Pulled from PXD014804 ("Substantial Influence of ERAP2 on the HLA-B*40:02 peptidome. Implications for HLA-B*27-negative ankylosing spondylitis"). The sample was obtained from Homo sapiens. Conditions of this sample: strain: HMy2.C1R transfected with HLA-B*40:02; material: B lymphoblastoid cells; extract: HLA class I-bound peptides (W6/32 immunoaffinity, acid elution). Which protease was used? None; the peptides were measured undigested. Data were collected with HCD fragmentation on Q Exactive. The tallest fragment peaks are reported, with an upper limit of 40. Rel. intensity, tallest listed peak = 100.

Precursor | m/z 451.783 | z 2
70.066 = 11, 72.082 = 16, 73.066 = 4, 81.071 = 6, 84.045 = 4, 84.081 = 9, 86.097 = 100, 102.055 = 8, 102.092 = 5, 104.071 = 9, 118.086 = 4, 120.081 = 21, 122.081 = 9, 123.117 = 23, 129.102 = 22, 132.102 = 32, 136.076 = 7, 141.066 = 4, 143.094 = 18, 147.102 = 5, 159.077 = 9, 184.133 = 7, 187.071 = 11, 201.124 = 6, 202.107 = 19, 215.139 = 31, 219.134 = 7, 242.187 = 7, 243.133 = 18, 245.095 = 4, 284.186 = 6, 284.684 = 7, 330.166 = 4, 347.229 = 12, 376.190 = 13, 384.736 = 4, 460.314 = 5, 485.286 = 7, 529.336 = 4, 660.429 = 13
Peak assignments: 86.10 -> immonium L/I | 132.10 -> y1 | 215.14 -> a2 | 243.13 -> b2 | 660.43 -> y6 | 347.23 -> y3 | 84.08 -> immonium K-NH3 | 102.06 -> immonium E | 242.19 -> int IK | 219.13 -> y2 | 201.12 -> y2-H2O | 460.31 -> y4 | 330.17 -> b3 | 84.05 -> immonium E-H2O
Top hit: LESLIKSL
Estimated confidence: 99%
Mods: none
Chemical formula: C41H75N9O13
Theoretical neutral mass: 901.5484 Da
Protein: Centromere protein P (CENPP, Q6IPU0)
Protein's organism: Homo sapiens
Observed mass: 901.551 Da